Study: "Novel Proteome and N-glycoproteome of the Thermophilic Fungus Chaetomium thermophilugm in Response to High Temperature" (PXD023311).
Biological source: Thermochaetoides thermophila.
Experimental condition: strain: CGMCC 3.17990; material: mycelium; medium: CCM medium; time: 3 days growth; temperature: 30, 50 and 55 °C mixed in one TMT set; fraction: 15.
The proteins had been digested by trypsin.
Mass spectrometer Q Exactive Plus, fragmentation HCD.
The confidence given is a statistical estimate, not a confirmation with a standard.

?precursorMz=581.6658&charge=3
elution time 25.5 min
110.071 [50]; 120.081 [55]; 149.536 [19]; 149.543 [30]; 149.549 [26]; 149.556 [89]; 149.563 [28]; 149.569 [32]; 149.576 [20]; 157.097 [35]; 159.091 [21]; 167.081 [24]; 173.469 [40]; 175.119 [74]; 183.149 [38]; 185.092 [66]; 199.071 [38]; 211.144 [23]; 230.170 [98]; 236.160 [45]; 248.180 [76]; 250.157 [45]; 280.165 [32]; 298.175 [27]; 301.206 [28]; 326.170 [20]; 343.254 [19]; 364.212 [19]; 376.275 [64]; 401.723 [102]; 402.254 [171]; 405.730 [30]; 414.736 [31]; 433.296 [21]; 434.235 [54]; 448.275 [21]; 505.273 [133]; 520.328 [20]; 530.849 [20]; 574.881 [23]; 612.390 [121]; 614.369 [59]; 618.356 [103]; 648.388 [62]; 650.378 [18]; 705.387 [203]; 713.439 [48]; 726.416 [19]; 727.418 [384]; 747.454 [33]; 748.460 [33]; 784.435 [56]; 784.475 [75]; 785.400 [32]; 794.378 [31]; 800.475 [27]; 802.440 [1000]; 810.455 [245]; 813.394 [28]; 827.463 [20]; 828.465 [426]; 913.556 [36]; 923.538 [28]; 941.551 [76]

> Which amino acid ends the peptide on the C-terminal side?
Arginine, i.e. R.

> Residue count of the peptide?
15 residues in total.

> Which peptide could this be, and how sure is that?
[+229.1629]-ATPLDTIPSIASTAR [very strong]

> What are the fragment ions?
| m/z | ion |
|---|---|
| 157.097 | PS-CO internal |
| 167.081 | PS-H2O internal |
| 175.119 | y1 |
| 183.149 | PL-CO internal |
| 185.092 | PS internal |
| 211.144 | PL internal |
| 230.170 | cleaved tag |
| 280.165 | IPS-H2O internal |
| 298.175 | IPS internal |
| 301.206 | b1 |
| 326.170 | PLD internal |
| 401.723 | y8++ |
| 402.254 | b2 |
| 434.235 | y4 |
| 505.273 | y5 |
| 612.390 | b4 |
| 618.356 | y6 |
| 705.387 | y7 |
| 727.418 | b5 |
| 784.435 | y8-H2O |
| 800.475 | a6 |
| 802.440 | y8 |
| 810.455 | b6-H2O |
| 828.465 | b6 |
| 913.556 | a7 |
| 923.538 | b7-H2O |
| 941.551 | b7 |

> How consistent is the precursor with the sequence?
Since the calculated m/z is 581.6665, the error works out to -1.2 ppm.

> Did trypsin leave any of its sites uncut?
No missed sites.